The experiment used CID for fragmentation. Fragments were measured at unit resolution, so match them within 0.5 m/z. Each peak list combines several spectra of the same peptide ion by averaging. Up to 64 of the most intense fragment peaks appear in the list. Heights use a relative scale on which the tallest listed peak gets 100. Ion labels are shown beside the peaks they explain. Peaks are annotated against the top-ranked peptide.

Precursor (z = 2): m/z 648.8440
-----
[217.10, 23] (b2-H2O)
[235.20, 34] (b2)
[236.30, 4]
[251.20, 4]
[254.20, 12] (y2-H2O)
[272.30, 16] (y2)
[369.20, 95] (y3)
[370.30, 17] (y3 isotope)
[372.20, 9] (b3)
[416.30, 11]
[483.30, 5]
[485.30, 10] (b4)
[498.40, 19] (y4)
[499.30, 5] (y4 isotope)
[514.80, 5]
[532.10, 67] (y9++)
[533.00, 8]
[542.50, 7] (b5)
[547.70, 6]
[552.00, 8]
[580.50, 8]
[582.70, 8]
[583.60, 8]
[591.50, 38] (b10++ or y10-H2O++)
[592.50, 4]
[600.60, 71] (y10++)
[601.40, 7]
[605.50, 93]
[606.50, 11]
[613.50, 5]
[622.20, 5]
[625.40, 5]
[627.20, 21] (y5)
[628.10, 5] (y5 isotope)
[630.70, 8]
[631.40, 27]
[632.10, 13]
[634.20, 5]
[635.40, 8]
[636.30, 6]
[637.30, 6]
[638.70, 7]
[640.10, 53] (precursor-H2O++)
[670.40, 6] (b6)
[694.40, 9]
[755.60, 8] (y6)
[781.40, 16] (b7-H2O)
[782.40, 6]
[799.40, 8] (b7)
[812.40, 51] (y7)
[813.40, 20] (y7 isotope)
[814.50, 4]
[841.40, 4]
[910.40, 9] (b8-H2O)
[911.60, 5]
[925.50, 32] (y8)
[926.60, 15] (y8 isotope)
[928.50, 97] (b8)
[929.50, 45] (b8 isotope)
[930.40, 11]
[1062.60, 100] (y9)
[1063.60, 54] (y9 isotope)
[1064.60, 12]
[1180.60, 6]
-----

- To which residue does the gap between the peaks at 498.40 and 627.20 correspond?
  Taking the difference yields 128.80, in agreement with glutamate (E), residue mass 129.04.

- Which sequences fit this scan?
  1. PHHLGKEEPRP (almost certain)

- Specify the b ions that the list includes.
  b2, b3, b4, b5, b6, b7 and b8.

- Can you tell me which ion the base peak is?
  m/z 1062.60 is assigned as y9, that is, the last 9 residues (HLGKEEPRP), charge 1+.

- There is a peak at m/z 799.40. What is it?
  The peak at m/z 799.40 belongs to b7, i.e. the first 7 residues (PHHLGKE), charge 1+.

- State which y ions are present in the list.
  y2, y3, y4, y5, y6, y7, y8, y9 and y10.